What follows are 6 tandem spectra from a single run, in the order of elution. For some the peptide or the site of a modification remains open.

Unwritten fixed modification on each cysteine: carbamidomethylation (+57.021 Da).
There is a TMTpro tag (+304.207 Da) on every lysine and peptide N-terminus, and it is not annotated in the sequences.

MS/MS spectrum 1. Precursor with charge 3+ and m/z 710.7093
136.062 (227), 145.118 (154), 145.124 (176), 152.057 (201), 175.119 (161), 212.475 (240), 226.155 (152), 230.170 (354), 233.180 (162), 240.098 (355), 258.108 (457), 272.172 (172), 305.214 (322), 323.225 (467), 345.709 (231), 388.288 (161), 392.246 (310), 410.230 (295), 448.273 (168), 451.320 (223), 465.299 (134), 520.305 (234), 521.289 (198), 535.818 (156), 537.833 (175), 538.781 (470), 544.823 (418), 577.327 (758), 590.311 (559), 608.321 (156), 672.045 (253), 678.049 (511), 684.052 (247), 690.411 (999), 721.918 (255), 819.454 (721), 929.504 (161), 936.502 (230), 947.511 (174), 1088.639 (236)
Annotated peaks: no ion series assigned
Best candidate: unknown
Observed mass: 2129.106 Da

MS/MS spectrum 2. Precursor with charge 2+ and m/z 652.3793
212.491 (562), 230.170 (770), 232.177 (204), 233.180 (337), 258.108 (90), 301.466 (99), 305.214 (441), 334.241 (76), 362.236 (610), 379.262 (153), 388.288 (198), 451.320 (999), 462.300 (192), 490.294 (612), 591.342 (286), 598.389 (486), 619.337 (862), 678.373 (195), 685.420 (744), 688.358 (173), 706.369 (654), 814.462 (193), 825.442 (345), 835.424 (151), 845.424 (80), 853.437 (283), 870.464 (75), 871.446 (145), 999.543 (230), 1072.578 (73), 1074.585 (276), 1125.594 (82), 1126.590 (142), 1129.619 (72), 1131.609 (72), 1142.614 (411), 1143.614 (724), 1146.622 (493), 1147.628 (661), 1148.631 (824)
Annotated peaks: no ion series assigned
Best candidate: no peptide assigned
Observed mass: 1302.744 Da

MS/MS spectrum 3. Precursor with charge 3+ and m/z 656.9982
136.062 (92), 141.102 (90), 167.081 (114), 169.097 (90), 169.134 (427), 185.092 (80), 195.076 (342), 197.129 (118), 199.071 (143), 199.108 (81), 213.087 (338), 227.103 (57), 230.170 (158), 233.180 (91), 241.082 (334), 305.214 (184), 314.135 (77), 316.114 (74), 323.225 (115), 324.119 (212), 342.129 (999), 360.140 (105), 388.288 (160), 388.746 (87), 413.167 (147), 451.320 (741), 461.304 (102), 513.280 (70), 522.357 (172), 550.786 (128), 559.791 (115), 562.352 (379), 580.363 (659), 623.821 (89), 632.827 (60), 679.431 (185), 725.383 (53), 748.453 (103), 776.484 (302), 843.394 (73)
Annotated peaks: no ion series assigned
Best candidate: no confident match
Observed mass: 1967.973 Da

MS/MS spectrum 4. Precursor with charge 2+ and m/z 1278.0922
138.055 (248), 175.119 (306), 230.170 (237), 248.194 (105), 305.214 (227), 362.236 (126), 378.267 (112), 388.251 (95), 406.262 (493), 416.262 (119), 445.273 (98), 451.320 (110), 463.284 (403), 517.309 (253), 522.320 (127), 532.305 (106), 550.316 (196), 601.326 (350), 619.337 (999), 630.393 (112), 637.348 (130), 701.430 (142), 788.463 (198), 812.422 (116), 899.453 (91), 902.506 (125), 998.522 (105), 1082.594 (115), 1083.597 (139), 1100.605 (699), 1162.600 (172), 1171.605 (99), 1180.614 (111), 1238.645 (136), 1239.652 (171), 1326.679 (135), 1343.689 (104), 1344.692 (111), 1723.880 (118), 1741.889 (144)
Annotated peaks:
- y1, 175.119
- tag ion, 305.214
- a1, 378.267
- b1, 406.262
- y3, 416.262
- b2-H2O, 445.273
- b2, 463.284
- y4, 517.309
- a3, 522.320
- b3-H2O, 532.305
- b3, 550.316
- b4-H2O, 619.337
- y5, 630.393
- b4, 637.348
- y6, 701.430
- y7, 788.463
- y8, 902.506
- y10-H2O, 1082.594
- y10-H2O iso1, 1083.597
- y10, 1100.605
- y13-H3PO4, 1343.689
- y13-H3PO4 iso1, 1344.692
Best candidate: TGSSPNS[+79.9663]VSSS[+79.9663]PTNSAITQLR [tentative, 60%]; TGSS[+79.9663]PNSVSSS[+79.9663]PTNSAITQLR [speculative, 20%]; anything else [speculative, 20%]
Observed mass: 2554.170 Da

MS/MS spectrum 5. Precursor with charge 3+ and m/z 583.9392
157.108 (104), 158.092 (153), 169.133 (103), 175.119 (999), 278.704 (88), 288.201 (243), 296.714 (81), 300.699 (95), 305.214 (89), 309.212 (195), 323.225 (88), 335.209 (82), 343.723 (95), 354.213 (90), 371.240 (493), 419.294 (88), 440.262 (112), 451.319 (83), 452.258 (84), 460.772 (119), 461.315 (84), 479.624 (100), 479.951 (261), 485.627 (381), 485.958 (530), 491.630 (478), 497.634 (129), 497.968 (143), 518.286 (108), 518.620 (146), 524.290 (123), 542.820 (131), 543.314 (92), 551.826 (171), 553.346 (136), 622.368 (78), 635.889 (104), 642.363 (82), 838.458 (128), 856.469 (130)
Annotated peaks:
- y1-H2O, 157.108
- y1-NH3, 158.092
- y1, 175.119
- b2-NH3(2+), 300.699
- tag ion, 305.214
- b2(2+), 309.212
- b1, 461.315
Best candidate: RRFPPY[+79.9663]Y[+79.9663]MR [speculative, 25%]; anything else [fair, 75%]
Observed mass: 1748.796 Da

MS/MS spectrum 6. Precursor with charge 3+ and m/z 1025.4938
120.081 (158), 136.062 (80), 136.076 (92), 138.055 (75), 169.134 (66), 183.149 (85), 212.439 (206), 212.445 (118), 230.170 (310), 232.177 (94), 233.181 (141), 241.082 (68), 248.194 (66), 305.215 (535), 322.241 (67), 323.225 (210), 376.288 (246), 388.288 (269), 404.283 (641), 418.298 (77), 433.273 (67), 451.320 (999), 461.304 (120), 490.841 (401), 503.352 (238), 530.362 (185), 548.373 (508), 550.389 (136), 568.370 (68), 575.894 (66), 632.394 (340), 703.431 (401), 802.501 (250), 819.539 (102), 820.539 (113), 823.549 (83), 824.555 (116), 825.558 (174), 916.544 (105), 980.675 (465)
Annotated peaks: no ion series assigned
Best candidate: unknown
Observed mass: 3073.460 Da

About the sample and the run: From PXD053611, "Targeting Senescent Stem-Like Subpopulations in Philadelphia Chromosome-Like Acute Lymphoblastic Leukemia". organism=Mus musculus. The study looks for mechanisms of therapeutic escape in CRLF2-rearranged Ph-like acute lymphoblastic leukemia patient-derived xenografts treated in vivo with the JAK inhibitor ruxolitinib. Leukemia cells harvested at five treatment timepoints from two xenograft models were combined in one TMT16 phosphoproteomics pool. The pool was fractionated, and each run is one fraction. Experimental condition: run type: fraction series; material: leukemia cells from xenograft; health: CRLF2-rearranged Ph-like B-cell acute lymphoblastic leukemia; treatment: ruxolitinib in vivo; extract: TiO2 phosphopeptide enrichment; mixed channels: ruxolitinib 0, 3, 7, 28, 56 days in two xenograft models; fraction: 15. The proteins had been digested by trypsin. MS/MS on Q Exactive HF, fragmentation by HCD.